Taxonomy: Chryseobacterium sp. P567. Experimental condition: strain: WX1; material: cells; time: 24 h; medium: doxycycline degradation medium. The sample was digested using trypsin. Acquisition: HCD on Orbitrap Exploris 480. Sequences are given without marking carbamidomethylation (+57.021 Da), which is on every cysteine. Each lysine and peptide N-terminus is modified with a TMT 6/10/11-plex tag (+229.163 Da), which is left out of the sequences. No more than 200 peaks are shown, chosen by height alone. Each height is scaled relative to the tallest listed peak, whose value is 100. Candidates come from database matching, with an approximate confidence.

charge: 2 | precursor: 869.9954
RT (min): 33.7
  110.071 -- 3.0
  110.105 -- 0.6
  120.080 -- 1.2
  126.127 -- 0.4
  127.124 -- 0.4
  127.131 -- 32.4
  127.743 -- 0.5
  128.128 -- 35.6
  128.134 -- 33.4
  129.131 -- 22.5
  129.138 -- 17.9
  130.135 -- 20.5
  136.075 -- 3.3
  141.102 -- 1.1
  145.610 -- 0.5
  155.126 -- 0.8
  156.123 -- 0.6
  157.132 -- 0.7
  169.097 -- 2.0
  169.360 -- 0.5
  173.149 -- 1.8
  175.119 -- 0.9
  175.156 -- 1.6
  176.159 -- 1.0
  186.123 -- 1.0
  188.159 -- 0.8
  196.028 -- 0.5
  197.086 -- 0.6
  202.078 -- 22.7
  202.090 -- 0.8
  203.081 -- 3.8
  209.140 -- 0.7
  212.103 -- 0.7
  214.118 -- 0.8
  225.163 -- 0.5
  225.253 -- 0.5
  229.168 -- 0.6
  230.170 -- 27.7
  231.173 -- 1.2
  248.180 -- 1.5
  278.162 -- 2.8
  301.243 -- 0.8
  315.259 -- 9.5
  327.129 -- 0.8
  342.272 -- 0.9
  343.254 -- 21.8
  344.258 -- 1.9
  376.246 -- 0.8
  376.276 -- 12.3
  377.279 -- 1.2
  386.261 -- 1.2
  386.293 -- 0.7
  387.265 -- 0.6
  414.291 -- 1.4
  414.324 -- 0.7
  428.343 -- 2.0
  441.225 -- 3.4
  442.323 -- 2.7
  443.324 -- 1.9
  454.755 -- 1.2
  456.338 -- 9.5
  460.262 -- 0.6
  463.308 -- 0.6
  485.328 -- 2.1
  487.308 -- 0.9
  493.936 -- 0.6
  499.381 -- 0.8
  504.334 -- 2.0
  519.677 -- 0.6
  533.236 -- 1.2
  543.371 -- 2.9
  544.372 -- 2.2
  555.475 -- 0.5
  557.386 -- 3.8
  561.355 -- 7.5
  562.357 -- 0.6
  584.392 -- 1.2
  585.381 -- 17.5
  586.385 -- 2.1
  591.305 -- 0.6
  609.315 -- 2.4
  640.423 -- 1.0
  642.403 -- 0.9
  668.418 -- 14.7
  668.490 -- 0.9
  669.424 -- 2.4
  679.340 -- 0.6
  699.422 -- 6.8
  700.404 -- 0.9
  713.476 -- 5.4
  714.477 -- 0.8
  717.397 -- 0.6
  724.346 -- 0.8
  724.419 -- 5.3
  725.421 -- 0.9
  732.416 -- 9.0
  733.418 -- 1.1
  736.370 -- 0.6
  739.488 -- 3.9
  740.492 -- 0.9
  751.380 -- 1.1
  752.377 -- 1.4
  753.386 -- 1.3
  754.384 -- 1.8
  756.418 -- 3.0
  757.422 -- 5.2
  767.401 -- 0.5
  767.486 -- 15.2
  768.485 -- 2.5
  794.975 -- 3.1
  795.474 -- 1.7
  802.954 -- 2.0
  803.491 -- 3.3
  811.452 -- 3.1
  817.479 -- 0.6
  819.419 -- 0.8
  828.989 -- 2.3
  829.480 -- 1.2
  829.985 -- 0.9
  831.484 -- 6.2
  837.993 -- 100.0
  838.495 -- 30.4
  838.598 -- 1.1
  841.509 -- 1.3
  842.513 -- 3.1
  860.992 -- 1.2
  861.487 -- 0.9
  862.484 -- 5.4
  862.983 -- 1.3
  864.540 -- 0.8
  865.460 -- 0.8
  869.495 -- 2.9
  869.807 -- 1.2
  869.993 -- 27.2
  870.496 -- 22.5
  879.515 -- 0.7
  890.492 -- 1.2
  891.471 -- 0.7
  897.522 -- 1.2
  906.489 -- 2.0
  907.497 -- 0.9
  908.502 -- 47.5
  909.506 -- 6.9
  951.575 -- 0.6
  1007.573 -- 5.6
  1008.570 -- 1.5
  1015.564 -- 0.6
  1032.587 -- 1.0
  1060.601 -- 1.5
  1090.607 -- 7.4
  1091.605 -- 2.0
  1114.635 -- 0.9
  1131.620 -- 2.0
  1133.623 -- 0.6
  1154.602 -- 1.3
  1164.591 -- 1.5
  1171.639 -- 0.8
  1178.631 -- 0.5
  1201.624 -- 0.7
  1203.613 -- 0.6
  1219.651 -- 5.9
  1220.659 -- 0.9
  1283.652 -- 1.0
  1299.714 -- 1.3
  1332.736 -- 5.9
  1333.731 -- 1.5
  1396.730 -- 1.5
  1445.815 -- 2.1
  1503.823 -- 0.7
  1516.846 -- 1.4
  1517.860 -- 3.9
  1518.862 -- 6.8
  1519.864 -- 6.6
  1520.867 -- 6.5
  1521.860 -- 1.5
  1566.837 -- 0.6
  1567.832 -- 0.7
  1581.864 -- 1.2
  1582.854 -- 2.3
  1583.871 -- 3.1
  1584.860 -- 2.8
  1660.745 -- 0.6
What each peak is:
| m/z | ion |
|---|---|
| 126.13 | reporter |
| 127.12 | reporter |
| 127.13 | reporter |
| 128.13 | reporter |
| 128.13 | reporter |
| 129.13 | reporter |
| 129.14 | reporter |
| 130.14 | reporter |
| 136.08 | Y immonium |
| 230.17 | intact tag |
| 231.17 | intact tag 13C |
| 315.26 | a1 |
| 343.25 | b1 |
| 344.26 | b1 13C |
| 376.28 | y1 |
| 377.28 | y1 13C |
| 428.34 | a2 |
| 454.76 | y6^2 |
| 456.34 | b2 |
| 487.31 | y2-NH3 |
| 504.33 | y2 |
| 533.24 | int. PSYGQ |
| 557.39 | a3 |
| 561.36 | y3 |
| 562.36 | y3 13C |
| 585.38 | b3 |
| 586.39 | b3 13C |
| 668.42 | b4-CH4SO |
| 669.42 | b4-CH4SO 13C |
| 724.42 | y4 |
| 725.42 | y4 13C |
| 732.42 | b4 |
| 733.42 | b4 13C |
| 767.49 | b5-CH4SO |
| 768.49 | b5-CH4SO 13C |
| 803.49 | a5 |
| 811.45 | y5 |
| 831.48 | b5 |
| 837.99 | parent-CH4SO^2 |
| 838.50 | parent-CH4SO^2 13C |
| 860.99 | parent-H2O^2 |
| 861.49 | parent-H2O^2 13C |
| 864.54 | b6-CH4SO |
| 869.99 | parent^2 |
| 870.50 | parent^2 13C |
| 890.49 | y6-H2O |
| 891.47 | y6-NH3 |
| 908.50 | y6 |
| 909.51 | y6 13C |
| 951.58 | b7-CH4SO |
| 1007.57 | y7 |
| 1008.57 | y7 13C |
| 1015.56 | b7 |
| 1090.61 | y8-CH4SO |
| 1091.61 | y8-CH4SO 13C |
| 1114.64 | b8-CH4SO |
| 1154.60 | y8 |
| 1178.63 | b8 |
| 1219.65 | y9-CH4SO |
| 1220.66 | y9-CH4SO 13C |
| 1283.65 | y9 |
| 1299.71 | b10-CH4SO |
| 1332.74 | y10-CH4SO |
| 1333.73 | y10-CH4SO 13C |
| 1396.73 | y10 |
What it could be: {"LLEM[Oxidation]VPSYGQK": 0.99}
Calculated mass: 1737.9741 Da; Precursor mass error: +1.2 ppm; Explained intensity: 75%; Cleavages seen: 10 of 10; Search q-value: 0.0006; Order not fixed by the main ion series: none